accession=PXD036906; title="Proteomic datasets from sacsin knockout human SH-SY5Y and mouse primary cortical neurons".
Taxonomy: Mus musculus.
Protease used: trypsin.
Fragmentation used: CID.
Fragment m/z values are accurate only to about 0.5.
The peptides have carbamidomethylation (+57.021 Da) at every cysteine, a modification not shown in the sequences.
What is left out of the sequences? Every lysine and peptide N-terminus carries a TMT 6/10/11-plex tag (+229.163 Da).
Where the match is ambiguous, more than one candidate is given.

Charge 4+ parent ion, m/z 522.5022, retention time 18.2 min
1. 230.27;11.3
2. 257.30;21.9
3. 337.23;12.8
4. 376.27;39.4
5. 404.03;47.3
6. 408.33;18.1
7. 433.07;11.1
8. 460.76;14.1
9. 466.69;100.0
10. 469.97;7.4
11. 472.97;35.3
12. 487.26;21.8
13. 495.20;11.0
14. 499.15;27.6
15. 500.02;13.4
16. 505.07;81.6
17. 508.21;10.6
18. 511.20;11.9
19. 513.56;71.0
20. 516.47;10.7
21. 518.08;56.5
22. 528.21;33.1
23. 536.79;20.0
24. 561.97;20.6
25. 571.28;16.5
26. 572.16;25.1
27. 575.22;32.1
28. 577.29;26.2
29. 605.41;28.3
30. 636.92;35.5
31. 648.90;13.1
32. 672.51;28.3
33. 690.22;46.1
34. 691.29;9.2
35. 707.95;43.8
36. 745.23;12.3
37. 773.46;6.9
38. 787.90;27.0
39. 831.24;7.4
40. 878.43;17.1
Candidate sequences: {"ETDDTSHQEAACHK": "99%"}
Share of listed intensity explained: 80% | Bond coverage: 12 of 13 | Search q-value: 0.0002 | Taxon: Bos taurus | Measured neutral mass: 2085.980 Da | Termini: one end was not made by the enzyme
Fragment annotation:
257.30	y2 2+
337.23	y3 2+
376.27	y1
404.03	y8 3+
408.33	y5 2+
433.07	y9 3+
466.69	y10 3+
472.97	y6 2+
505.07	y11 3+
508.21	b7 2+
513.56	y2
518.08	p-H2O 4+
536.79	y7 2+
572.16	b8 2+
575.22	b3
577.29	y13 3+
605.41	y8 2+
636.92	b9 2+
648.90	y9 2+
672.51	b10 2+
690.22	b4
691.29	b4 isotope
707.95	b11 2+
773.46	b5-H2O
787.90	b12 2+
878.43	b6